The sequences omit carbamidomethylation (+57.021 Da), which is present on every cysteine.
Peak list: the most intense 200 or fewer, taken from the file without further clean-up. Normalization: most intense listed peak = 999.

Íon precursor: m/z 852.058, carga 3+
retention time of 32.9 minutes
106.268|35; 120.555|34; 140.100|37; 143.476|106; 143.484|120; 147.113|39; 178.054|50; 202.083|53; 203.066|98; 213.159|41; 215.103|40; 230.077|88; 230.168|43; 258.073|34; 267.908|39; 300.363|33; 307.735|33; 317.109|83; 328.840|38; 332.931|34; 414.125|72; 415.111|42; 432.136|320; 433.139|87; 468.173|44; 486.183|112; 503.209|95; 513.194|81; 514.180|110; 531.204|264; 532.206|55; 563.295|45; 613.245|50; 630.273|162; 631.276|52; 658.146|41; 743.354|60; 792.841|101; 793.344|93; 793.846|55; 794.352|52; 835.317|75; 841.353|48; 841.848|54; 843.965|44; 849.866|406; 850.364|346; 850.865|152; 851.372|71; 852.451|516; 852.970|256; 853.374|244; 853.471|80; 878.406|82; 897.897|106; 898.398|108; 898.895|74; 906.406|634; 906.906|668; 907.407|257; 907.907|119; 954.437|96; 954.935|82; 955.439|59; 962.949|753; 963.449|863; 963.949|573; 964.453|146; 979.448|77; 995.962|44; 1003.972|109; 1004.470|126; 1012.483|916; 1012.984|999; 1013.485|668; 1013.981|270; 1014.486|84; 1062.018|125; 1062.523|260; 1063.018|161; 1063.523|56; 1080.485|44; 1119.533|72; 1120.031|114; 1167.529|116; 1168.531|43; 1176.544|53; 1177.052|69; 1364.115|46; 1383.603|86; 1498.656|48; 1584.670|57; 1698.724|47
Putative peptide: no peptide assigned
Measured neutral mass: 2553.152 Da

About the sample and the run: The sample originates from Caenorhabditis elegans. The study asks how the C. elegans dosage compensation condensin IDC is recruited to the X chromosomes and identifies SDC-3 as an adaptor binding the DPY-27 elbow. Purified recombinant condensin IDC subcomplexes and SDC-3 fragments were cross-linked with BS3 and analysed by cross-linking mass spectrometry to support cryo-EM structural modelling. The sample: treatment: BS3 cross-linking; dose: 0.5 mM BS3; extract: in-gel trypsin digest of cross-linked bands. The peptides result from digestion with trypsin. Source instrument: Orbitrap Ascend.